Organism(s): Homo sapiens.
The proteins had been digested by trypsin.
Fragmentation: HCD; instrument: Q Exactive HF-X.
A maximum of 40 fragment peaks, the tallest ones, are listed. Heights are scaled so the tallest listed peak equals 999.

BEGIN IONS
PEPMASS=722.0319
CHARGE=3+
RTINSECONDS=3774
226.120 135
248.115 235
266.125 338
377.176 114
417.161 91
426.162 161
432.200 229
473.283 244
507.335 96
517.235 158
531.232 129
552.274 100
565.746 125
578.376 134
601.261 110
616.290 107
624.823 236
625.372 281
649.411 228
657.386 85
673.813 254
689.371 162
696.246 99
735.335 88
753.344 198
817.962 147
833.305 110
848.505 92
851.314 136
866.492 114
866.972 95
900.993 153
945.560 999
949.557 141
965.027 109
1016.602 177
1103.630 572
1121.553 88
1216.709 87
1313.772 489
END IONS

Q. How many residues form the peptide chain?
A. The peptide is 22 residues long.

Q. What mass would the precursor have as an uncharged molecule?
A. 2163.074 Da. Working: subtract the proton mass 1.00728 from the m/z, then multiply by 3.

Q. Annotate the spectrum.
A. [(507.335, "y5"), (578.376, "y6"), (649.411, "y7"), (848.505, "y9"), (945.560, "y10"), (473.283, "y10 2+"), (1016.602, "y11"), (1103.630, "y12"), (1216.709, "y13"), (1313.772, "y14"), (657.386, "y14 2+"), (817.962, "y17 2+"), (266.125, "b3"), (851.314, "b8"), (426.162, "b8 2+"), (531.232, "b10 2+"), (900.993, "y19-H3PO4 2+"), (965.027, "y21-H3PO4 2+"), (248.115, "b3-H2O"), (432.200, "b5-H3PO4"), (616.290, "b7-H3PO4"), (696.246, "b7-H2O"), (753.344, "b8-H3PO4"), (833.305, "b8-H2O"), (377.176, "b8-H3PO4 2+"), (417.161, "b8-H2O 2+"), (565.746, "b11-H2O 2+"), (1121.553, "b12-H3PO4"), (601.261, "b12-H2O 2+"), (689.371, "precursor-H3PO4 3+"), (226.120, "int PQ")]

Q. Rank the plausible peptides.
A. HGAPS(+79.97)PSHPISAPQAAAAAALR(+6.02)
ID confidence: very high

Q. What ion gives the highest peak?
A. Peak m/z 945.560 -> y10: the last 10 residues (PQAAAAAALR), charge 1+.

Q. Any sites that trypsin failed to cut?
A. Zero missed sites.

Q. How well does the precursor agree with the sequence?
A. Taking 722.0300 as the calculated m/z, the error equals +2.6 ppm.